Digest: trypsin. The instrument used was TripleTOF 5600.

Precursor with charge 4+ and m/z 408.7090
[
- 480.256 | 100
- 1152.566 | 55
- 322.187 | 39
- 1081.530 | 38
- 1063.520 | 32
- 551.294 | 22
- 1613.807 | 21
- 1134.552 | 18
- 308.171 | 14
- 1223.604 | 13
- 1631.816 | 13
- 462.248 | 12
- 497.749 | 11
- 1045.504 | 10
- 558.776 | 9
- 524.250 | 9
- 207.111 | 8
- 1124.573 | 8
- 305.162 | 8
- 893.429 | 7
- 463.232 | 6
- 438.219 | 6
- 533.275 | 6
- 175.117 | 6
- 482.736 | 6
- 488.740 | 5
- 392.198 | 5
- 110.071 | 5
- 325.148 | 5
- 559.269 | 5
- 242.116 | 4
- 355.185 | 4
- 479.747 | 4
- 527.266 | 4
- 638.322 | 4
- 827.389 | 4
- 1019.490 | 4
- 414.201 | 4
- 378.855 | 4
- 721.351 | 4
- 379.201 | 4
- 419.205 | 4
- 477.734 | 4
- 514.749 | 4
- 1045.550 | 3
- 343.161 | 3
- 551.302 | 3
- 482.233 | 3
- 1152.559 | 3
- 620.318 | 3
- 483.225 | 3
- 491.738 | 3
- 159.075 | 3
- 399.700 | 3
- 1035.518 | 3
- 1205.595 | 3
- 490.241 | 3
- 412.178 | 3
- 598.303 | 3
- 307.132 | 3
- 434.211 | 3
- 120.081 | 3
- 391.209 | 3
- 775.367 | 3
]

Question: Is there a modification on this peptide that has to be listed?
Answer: No, none to report.

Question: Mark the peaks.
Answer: [(175.117, "y1"), (322.187, "y2"), (480.256, "y4"), (551.294, "y5"), (638.322, "y6"), (308.171, "b3"), (524.250, "b5"), (497.749, "b10^2"), (1081.530, "b11"), (1152.566, "b12"), (1223.604, "b13"), (305.162, "y2-NH3"), (391.209, "y3-H2O"), (392.198, "y3-NH3"), (462.248, "y4-H2O"), (463.232, "y4-NH3"), (533.275, "y5-H2O"), (620.318, "y6-H2O"), (721.351, "y7-H2O"), (482.233, "y10-NH3^2"), (438.219, "b9-H2O^2"), (488.740, "b10-H2O^2"), (1063.520, "b11-H2O"), (1134.552, "b12-H2O"), (1205.595, "b13-H2O"), (1124.573, "a12"), (1631.816, "p"), (159.075, "internal SA"), (343.161, "internal PGST"), (110.071, "imm(H)"), (120.081, "imm(F)")]

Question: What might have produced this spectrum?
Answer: VAHSEKPGSTSAASFR
Conf.: almost certain, 99%
Not ruled out: nothing close

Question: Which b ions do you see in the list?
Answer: b3, b5, b10, b11, b12 and b13.

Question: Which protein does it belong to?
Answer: Vesicle-associated membrane protein-associated protein A (VAPA, A0A5G2RB73), residues 251 to 266 (other genes whose proteins hold it: 4).

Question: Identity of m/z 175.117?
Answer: The peak at m/z 175.117 is assigned to y1, which represents the last residue (R), charge 1+.

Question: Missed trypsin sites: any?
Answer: Missed sites: 0.